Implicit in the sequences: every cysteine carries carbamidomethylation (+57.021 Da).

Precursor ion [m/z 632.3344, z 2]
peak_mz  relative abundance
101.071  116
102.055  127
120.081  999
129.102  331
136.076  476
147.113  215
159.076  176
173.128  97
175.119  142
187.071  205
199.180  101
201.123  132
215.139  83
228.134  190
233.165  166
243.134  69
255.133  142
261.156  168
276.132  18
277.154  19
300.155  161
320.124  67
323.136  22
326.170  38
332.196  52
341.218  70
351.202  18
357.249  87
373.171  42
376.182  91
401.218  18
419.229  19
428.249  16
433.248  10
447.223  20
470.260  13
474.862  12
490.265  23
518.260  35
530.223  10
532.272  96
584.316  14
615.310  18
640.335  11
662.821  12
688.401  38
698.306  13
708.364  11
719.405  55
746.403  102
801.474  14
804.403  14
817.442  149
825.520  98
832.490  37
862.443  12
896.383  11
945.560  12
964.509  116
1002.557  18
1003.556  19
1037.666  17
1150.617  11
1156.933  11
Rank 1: N(deam)ALFAITGVDNK
Confidence: 98%
PTMs: deamidation on N1
Formula: C56H90N14O19
Share of listed intensity explained: 54%
Bond coverage: 8 of 11
Precursor neutral mass: 1262.654 Da
Stretches of unproven order: N1-A2, I6-T7, G8-V9
Peak identities:
120.081  imm(F)
129.102  y1-H2O
147.113  y1
159.076  a2
187.071  b2
215.139  int(IT)
261.156  y2
300.155  b3
332.196  int(ALF)
373.171  int(TGVD)
376.182  y3
419.229  a4
447.223  b4
490.265  a5
518.260  b5
532.272  y5
615.310  y6-H2O
746.403  y7
817.442  y8
964.509  y9

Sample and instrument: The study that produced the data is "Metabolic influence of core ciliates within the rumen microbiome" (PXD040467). Material from Bos taurus was analysed. Rumen fluid bead-beaten in SDS/DTT lysis buffer, brief SDS-PAGE clean-up, in-gel reduction, alkylation and trypsin digestion, C18 ZipTip; nano-LC-MS/MS on Q Exactive HF, label-free quantification (FragPipe/IonQuant). Experimental condition: material: rumen fluid; extract: SDS lysate, in-gel tryptic digest. The protein sample was treated with trypsin for digestion. Instrument used: Q Exactive HF.